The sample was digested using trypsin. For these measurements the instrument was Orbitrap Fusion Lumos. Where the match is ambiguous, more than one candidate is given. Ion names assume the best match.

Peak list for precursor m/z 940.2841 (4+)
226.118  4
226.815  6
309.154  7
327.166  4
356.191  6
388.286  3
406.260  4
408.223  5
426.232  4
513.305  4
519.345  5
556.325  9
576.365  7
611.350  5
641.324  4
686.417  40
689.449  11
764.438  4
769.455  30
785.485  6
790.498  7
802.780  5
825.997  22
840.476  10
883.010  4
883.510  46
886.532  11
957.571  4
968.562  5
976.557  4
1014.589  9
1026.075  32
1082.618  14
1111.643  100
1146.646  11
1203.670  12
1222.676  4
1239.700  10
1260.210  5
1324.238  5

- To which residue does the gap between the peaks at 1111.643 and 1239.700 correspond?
  The gap equals 128.057 and corresponds to glutamine (Q), which has a residue mass of 128.059.

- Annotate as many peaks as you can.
  686.42: y6; 785.49: y7 +V; 886.53: y8 +T; 957.57: y9 +A; 1014.59: y10 +G; 1111.64: y11 +P; 556.33: y11(2+); 1239.70: y12 +Q; 406.26: b1 +(tmtpro)-T; 519.35: b2 +L; 576.37: b3 +G; 689.45: b4 +L; 790.50: b5 +T; 976.56: b7 +GE; 769.46: b9(2+) +EK(tmtpro); 826.00: b10(2+) +I; 883.51: b11(2+) +D; 968.56: b13(2+) +IG; 1026.08: b14(2+) +D; 1082.62: b15(2+) +L; 1146.65: b16(2+) +Q; 1203.67: b17(2+) +N; 1260.21: b18(2+) +L; 1324.24: b19(2+) +Q; 1222.68: y12-NH3; 611.35: y12-H2O(2+); 226.12: int(QP); 327.17: int(PGAT); 356.19: int(LQN); 426.23: int(PGATV)

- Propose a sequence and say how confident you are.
  (tmtpro)-TLGLTGEEK(tmtpro)IDIGDLQNLQPGATVPVTLTR
Match confidence: confident